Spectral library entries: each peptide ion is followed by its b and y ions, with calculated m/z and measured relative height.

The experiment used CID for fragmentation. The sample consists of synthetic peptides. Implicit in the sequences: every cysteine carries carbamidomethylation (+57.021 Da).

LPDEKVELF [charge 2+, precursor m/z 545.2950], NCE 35
166.0863 / 4 y1
211.1441 / 2 b2
279.1703 / 6 y2
292.1579 / 1 b5++
318.1918 / 1 y5++
326.1711 / 1 b3
382.7131 / 1 y6++
406.2134 / 6 b7++
408.2129 / 1 y3
440.2266 / 2 y7++
455.2137 / 2 b4
462.7555 / 16 b8++
488.7529 / 100 y8++
507.2813 / 1 y4
583.3086 / 2 b5
635.3763 / 3 y5
682.3770 / 2 b6
764.4189 / 4 y6
811.4196 / 12 b7
879.4458 / 15 y7
924.5037 / 10 b8
976.4986 / 7 y8

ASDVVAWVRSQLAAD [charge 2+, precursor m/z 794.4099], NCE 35
274.1034 / 1 b3
276.1190 / 4 y3
373.1718 / 4 b4
380.7010 / 1 y7++
389.2031 / 6 y4
430.2352 / 1 y8++
472.2402 / 9 b5
492.7667 / 2 b9++
517.2617 / 2 y5
523.2749 / 1 y9++
536.2827 / 1 b10++
543.2773 / 10 b6
558.7935 / 1 y10++
600.3120 / 4 b11++
604.2937 / 8 y6
608.3276 / 2 y11++
656.8541 / 26 b12++
657.8619 / 12 y12++
692.3726 / 100 b13++
715.3754 / 7 y13++
727.8912 / 83 b14++
729.3566 / 21 b7
760.3948 / 27 y7
828.4250 / 18 b8
859.4632 / 20 y8
984.5261 / 15 b9
1045.5425 / 20 y9
1071.5582 / 7 b10
1116.5796 / 14 y10
1199.6167 / 18 b11
1215.6481 / 5 y11
1312.7008 / 18 b12
1314.7164 / 4 y12
1383.7379 / 3 b13

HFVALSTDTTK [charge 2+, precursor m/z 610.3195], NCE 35
248.1605 / 2 y2
283.1450 / 1 y5++
285.1346 / 48 b2
328.1818 / 5 b6++
349.2082 / 7 y3
383.2031 / 1 y7++
384.2030 / 13 b3
436.2191 / 3 b8++
455.2401 / 9 b4
464.2351 / 5 y4
468.2558 / 2 y9++
486.7429 / 2 b9++
537.2667 / 2 b10++
565.2828 / 7 y5
568.3242 / 20 b5
652.3148 / 18 y6
655.3562 / 3 b6
756.4039 / 3 b7
765.3989 / 16 y7
836.4360 / 55 y8
871.4308 / 9 b8
935.5044 / 100 y9
972.4785 / 2 b9
1073.5262 / 5 b10
1082.5729 / 28 y10

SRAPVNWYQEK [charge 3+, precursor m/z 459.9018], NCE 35
147.1128 / 5 y1
158.0924 / 1 b3++
206.6188 / 7 b4++
244.1404 / 8 b2
256.1530 / 16 b5++
276.1554 / 8 y2
284.1423 / 9 y4++
313.1745 / 62 b6++
315.1775 / 14 b3
377.1819 / 43 y5++
404.2140 / 42 y3
406.2141 / 100 b7++
412.2303 / 7 b4
434.2034 / 79 y6++
487.7458 / 30 b8++
511.2987 / 65 b5
532.2640 / 2 y8++
551.7751 / 8 b9++
567.2773 / 99 y4
616.2964 / 13 b10++
625.3416 / 36 b6
753.3566 / 67 y5
811.4210 / 5 b7
867.3995 / 19 y6
966.4680 / 1 y7
974.4843 / 1 b8

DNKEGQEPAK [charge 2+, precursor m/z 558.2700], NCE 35
218.1499 / 7 y2
230.0771 / 24 b2
272.6217 / 6 b5++
315.1663 / 12 y6++
315.2027 / 12 y3
358.1721 / 9 b3
401.1723 / 1 b7++
443.7351 / 61 y8++
444.2453 / 15 y4
485.2173 / 15 b9++
487.2147 / 10 b4
544.2361 / 32 b5
572.3038 / 6 y5
629.3253 / 22 y6
672.2947 / 14 b6
758.3679 / 27 y7
801.3373 / 12 b7
886.4629 / 6 y8
898.3901 / 5 b8
969.4272 / 100 b9

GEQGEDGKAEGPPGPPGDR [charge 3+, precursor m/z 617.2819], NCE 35
175.1190 / 1 y1
187.0713 / 3 b2
222.6137 / 1 y4++
271.1401 / 6 y5++
290.1459 / 1 y2
315.1299 / 6 b3
347.1674 / 1 y3
348.1772 / 7 y7++
372.1514 / 3 b4
396.7036 / 62 y8++
401.1723 / 1 b8++
425.2143 / 39 y9++
436.6909 / 1 b9++
444.2201 / 6 y4
489.7356 / 4 y10++
501.1940 / 15 b5
501.2122 / 15 b10++
525.2542 / 8 y11++
529.7229 / 13 b11++
541.2729 / 33 y5
578.2493 / 37 b12++
589.3016 / 7 y12++
598.2944 / 17 y6
617.8124 / 1 y13++
626.7756 / 2 b13++
655.2864 / 31 b14++
673.2424 / 2 b7
675.3259 / 39 y14++
695.3471 / 60 y7
703.8127 / 11 b15++
739.8472 / 17 y15++
752.3392 / 3 b16++
768.3578 / 100 y16++
780.8499 / 2 b17++
792.3999 / 9 y8
801.3373 / 7 b8
832.3871 / 32 y17++
838.3633 / 6 b18++
849.4213 / 8 y9
872.3745 / 6 b9
896.9084 / 1 y18++
978.4639 / 1 y10
1001.4171 / 22 b10
1049.5011 / 2 y11
1058.4385 / 28 b11
1155.4912 / 1 b12
1234.6174 / 1 y13
1309.5656 / 1 b14

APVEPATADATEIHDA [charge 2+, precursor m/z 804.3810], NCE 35
268.1656 / 4 b3
342.1408 / 2 y3
397.2082 / 31 b4
436.1932 / 1 y8++
455.2249 / 1 y4
494.2609 / 2 b5
522.2357 / 1 y10++
565.2980 / 1 b6
584.2675 / 5 y5
606.2806 / 18 y12++
670.8019 / 8 y13++
685.3151 / 5 y6
702.3437 / 8 b14++
720.3361 / 6 y14++
737.3828 / 9 b8
756.3522 / 13 y7
759.8572 / 100 b15++
768.8625 / 24 y15++
852.4098 / 5 b9
871.3792 / 2 y8
942.4163 / 10 y9
1024.4945 / 1 b11
1043.4640 / 1 y10
1114.5011 / 7 y11
1153.5371 / 1 b12
1211.5538 / 97 y12
1266.6212 / 1 b13
1340.5964 / 10 y13
1403.6802 / 1 b14
1439.6649 / 5 y14
1536.7177 / 1 y15

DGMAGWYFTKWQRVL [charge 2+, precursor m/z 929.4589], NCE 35
304.0962 / 2 b3
375.1333 / 1 b4
387.2714 / 4 y3
432.1548 / 2 b5
465.7796 / 1 y7++
515.3300 / 12 y4
539.3138 / 1 y8++
579.2579 / 1 b10++
618.2341 / 5 b6
620.8455 / 3 y9++
672.2975 / 1 b11++
701.4093 / 39 y5
713.8851 / 6 y10++
736.3268 / 2 b12++
742.3959 / 21 y11++
777.9144 / 19 y12++
781.2974 / 7 b7
814.3774 / 26 b13++
829.5043 / 15 y6
843.4347 / 8 y13++
863.9116 / 28 b14++
871.9454 / 100 y14++
930.5519 / 1 y7
1029.4135 / 4 b9
1077.6204 / 31 y8
1157.5084 / 3 b10
1240.6837 / 37 y9
1343.5878 / 7 b11
1426.7631 / 4 y10
1471.6464 / 4 b12
1483.7844 / 9 y11
1554.8217 / 2 y12

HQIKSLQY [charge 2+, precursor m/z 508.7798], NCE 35
182.0812 / 6 y1
254.1555 / 1 b4++
266.1248 / 49 b2
297.6715 / 1 b5++
310.1397 / 14 y2
354.2136 / 3 b6++
376.2211 / 1 y6++
379.2088 / 38 b3
418.2429 / 30 b7++
423.2238 / 4 y3
440.2504 / 11 y7++
507.3038 / 1 b4
594.3358 / 3 b5
638.3508 / 24 y5
707.4199 / 22 b6
751.4349 / 100 y6
835.4785 / 8 b7
879.4935 / 50 y7

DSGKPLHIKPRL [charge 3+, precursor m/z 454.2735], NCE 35
132.1019 / 1 y1
193.1315 / 1 y3++
203.0663 / 6 b2
243.1214 / 1 b5++
257.1790 / 2 y4++
260.0877 / 1 b3
288.2030 / 2 y2
313.7210 / 15 y5++
368.1928 / 31 b7++
382.2505 / 26 y6++
385.2558 / 34 y3
388.1827 / 3 b4
424.7349 / 7 b8++
438.7925 / 6 y7++
485.2354 / 1 b5
487.3189 / 100 y8++
513.3508 / 39 y4
537.3087 / 1 b10++
551.3664 / 14 y9++
579.8771 / 87 y10++
598.3195 / 6 b6
615.3593 / 3 b11++
623.3931 / 5 y11++
626.4348 / 28 y5
735.3784 / 14 b7
763.4937 / 3 y6
848.4625 / 3 b8
876.5778 / 1 y7
973.6306 / 1 y8
976.5574 / 1 b9

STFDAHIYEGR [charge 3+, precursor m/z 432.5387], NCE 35
175.1190 / 1 y1
181.0951 / 1 y3++
189.0870 / 55 b2
232.1404 / 14 y2
319.1689 / 14 y5++
330.1428 / 2 b6++
336.1554 / 1 b3
361.1830 / 8 y3
386.6848 / 1 b7++
387.6983 / 8 y6++
423.2169 / 100 y7++
451.1823 / 9 b4
468.2165 / 1 b8++
522.2195 / 1 b5
524.2463 / 38 y4
532.7378 / 2 b9++
561.2485 / 1 b10++
604.7884 / 22 y10++
637.3304 / 19 y5
659.2784 / 2 b6
772.3624 / 1 b7
774.3893 / 1 y6
845.4265 / 1 y7
935.4258 / 1 b8
960.4534 / 1 y8
1107.5217 / 1 y9

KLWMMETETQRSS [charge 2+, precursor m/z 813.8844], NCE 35
242.1863 / 4 b2
349.1830 / 9 y3
354.1696 / 1 y6++
410.1982 / 8 b6++
428.2656 / 13 b3
469.2147 / 1 y8++
477.2416 / 12 y4
525.2433 / 2 b8++
559.3061 / 22 b4
578.2892 / 59 y5
600.2552 / 3 y10++
639.7965 / 1 b10++
690.3466 / 27 b5
693.2949 / 7 y11++
707.3318 / 31 y6
717.8470 / 71 b11++
749.8369 / 5 y12++
761.3630 / 59 b12++
808.3795 / 33 y7
819.3892 / 6 b6
920.4368 / 20 b7
937.4221 / 72 y8
1049.4795 / 20 b8
1068.4626 / 100 y9
1150.5271 / 7 b9
1199.5031 / 67 y10
1278.5857 / 6 b10
1385.5824 / 72 y11
1434.6868 / 1 b11
1498.6665 / 23 y12

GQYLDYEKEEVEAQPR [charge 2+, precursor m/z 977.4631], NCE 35
272.1717 / 1 y2
349.1506 / 12 b3
400.2303 / 9 y3
462.2347 / 2 b4
471.2674 / 41 y4
479.2354 / 1 y8++
499.2349 / 1 b8++
543.2829 / 7 y9++
577.2617 / 6 b5
600.3100 / 46 y5
607.8042 / 1 y10++
628.2775 / 1 b10++
689.3359 / 14 y11++
699.3784 / 47 y6
740.3250 / 9 b6
742.3330 / 2 b12++
746.8494 / 16 y12++
803.3914 / 31 y13++
828.4210 / 65 y7
869.3676 / 20 b7
884.9230 / 58 y14++
890.4072 / 1 b15++
957.4636 / 95 y8
997.4625 / 4 b8
1085.5586 / 100 y9
1126.5051 / 20 b9
1214.6012 / 64 y10
1255.5477 / 24 b10
1354.6161 / 21 b11
1377.6644 / 79 y11
1483.6587 / 23 b12
1492.6914 / 58 y12
1554.6958 / 10 b13
1605.7755 / 14 y13
1682.7544 / 21 b14
1768.8389 / 5 y14
1779.8071 / 1 b15

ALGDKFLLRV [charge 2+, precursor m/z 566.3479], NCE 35
185.1284 / 9 b2
242.1499 / 4 b3
243.1396 / 1 b5++
274.1874 / 8 y2
324.2156 / 1 y5++
357.1768 / 17 b4
373.2158 / 1 b7++
387.2714 / 21 y3
388.2631 / 25 y6++
429.7578 / 4 b8++
445.7766 / 10 y7++
474.2873 / 100 y8++
485.2718 / 11 b5
500.3555 / 43 y4
507.8084 / 76 b9++
530.8293 / 44 y9++
632.3402 / 12 b6
647.4239 / 91 y5
745.4243 / 8 b7
775.5189 / 37 y6
858.5084 / 7 b8
890.5458 / 10 y7
947.5673 / 46 y8
1014.6095 / 1 b9
1060.6514 / 1 y9